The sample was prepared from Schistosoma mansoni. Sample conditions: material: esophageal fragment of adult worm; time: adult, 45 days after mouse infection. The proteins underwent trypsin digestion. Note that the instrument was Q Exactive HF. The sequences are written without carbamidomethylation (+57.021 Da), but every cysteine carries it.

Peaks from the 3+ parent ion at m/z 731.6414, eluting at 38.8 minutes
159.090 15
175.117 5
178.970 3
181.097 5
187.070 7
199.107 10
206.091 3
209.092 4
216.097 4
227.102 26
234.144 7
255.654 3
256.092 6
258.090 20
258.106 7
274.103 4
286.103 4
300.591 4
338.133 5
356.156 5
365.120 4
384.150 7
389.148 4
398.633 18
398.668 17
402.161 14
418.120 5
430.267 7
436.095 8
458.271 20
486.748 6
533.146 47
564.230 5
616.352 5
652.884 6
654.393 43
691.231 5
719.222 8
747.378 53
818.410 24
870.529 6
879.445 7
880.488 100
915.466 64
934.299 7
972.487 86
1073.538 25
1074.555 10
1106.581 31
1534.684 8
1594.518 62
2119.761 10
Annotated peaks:
747.378: y7
818.410: y8
915.466: y9
972.487: y10
486.748: y10²⁺
1073.538: y11
1534.684: y14
216.097: b3
402.161: b5
934.299: b9
384.150: b5-H2O
256.092: internal-SGE-H2O
274.103: internal-SGE
418.120: internal-PCC
436.095: internal-CCD
533.146: internal-PCCD
719.222: internal-PCCDW
159.090: Imm-W
Candidate peptides:
#1 AGSGEPCCDWTGPAGSGHYVK: 0.90
Modifications: only the fixed ones; Monoisotopic mass: 2191.9051 Da; Precursor mass error: -1.3 ppm; Cleavages seen: 9 of 20; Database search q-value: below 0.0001; Protein: 6-phosphogluconate dehydrogenase, decarboxylating (A0A5K4F8U0); Protein positions: 178-198; Measured neutral mass: 2191.902 Da